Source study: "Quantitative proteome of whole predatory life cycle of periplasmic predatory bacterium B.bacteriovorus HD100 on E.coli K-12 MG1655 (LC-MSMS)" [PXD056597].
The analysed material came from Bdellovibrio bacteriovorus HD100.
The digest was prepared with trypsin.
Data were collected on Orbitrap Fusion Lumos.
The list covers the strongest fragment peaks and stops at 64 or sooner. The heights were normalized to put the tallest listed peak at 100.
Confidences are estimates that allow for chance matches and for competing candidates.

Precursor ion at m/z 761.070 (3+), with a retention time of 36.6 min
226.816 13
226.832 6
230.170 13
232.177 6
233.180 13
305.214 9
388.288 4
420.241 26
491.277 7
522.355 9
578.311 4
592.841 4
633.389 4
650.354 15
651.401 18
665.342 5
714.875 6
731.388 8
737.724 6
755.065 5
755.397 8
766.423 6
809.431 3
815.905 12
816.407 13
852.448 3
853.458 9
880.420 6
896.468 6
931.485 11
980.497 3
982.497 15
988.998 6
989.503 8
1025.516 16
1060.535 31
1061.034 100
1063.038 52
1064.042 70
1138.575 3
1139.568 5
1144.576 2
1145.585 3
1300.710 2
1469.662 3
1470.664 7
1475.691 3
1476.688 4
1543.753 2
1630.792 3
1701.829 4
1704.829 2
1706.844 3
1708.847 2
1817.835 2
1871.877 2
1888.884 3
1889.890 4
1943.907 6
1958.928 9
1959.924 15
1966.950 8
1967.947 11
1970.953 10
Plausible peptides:
* (tmtpro)-DASSSK(tmtpro)DESDEK(tmtpro)A (0.99)
PTMs: a TMTpro tag on the N-terminus, a TMTpro tag on K6 and a TMTpro tag on K12
Share of listed intensity explained: 29%
Bond coverage: 10 of 12
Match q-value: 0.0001
Order not shown by the fragments: S5-K6, K12-A13
Peak identities: 522.355: y(2)+ | 651.401: y(3)+ | 766.423: y(4)+ | 853.458: y(5)+ | 982.497: y(6)+ | 852.448: y(10)++ | 931.485: y(12)++ | 420.241: b(1)+ | 491.277: b(2)+ | 578.311: b(3)+ | 665.342: b(4)+ | 592.841: b(6)++ | 650.354: b(7)++ | 714.875: b(8)++ | 1630.792: b(10)+ | 815.905: b(10)++ | 880.420: b(11)++ | 633.389: y(3)-H2O+ | 755.065: prec-H2O+++ | 755.397: prec-NH3+++ | 305.214: whole tag | 816.407: b(10)++ isotope